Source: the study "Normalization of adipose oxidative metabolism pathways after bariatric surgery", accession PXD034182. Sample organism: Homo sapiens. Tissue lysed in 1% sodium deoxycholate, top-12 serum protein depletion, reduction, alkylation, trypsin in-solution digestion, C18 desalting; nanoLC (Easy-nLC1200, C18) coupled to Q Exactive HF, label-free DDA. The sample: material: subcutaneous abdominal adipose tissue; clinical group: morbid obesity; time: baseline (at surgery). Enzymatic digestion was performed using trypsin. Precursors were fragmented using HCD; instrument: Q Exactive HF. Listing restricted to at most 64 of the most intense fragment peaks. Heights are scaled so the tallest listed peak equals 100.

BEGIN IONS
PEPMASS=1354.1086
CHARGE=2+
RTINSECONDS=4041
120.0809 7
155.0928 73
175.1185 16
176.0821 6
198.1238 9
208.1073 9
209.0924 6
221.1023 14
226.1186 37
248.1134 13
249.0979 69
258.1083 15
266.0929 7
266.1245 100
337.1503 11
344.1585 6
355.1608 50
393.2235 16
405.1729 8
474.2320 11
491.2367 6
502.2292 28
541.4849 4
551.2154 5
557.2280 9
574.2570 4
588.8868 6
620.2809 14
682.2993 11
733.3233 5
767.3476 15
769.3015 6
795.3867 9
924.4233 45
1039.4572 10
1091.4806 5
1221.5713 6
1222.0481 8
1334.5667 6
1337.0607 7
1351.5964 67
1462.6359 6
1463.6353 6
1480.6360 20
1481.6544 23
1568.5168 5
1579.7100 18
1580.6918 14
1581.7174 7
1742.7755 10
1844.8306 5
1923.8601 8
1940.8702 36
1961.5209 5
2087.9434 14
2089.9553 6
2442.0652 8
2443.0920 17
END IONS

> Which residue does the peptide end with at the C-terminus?
Arginine [R].

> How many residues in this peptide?
Peptide length = 22 residues.

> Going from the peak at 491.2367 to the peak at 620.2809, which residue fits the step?
The residue mass of glutamate (E) is 129.0426, which matches the gap of 129.0442.

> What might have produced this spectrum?
HQPQEFPTYVEPTNDEIC[Carbamidomethyl]EAFR
Chance of being right: 99%

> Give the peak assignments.
120.0809 is imm F; 175.1185 is y1; 198.1238 is internal QP-CO; 226.1186 is internal QP; 248.1134 is b2-H2O; 249.0979 is b2-NH3; 258.1083 is internal QE; 266.1245 is b2; 337.1503 is internal PQE-H2O; 355.1608 is internal PQE; 393.2235 is y3; 491.2367 is b4; 502.2292 is internal PQEF; 620.2809 is b5; 682.2993 is y5; 767.3476 is b6; 795.3867 is y6; 924.4233 is y7; 1039.4572 is y8; 1334.5667 is y11-NH3; 1351.5964 is y11; 1462.6359 is y12-H2O; 1463.6353 is y12-H2O isotope; 1480.6360 is y12; 1579.7100 is y13; 1742.7755 is y14; 1923.8601 is y16-NH3; 1940.8702 is y16; 2087.9434 is y17; 2442.0652 is y20

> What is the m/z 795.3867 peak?
You are looking at y6 at m/z 795.3867, which corresponds to the last 6 residues (ICEAFR), charge 1+.

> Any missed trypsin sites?
Missed cleavages: none.

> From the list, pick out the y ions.
y1, y3, y5, y6, y7, y8, y11, y12, y13, y14, y16, y17 and y20.

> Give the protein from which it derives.
Vitamin D-binding protein (GC, P02774), residues 128 to 149 (shared; other genes: 1).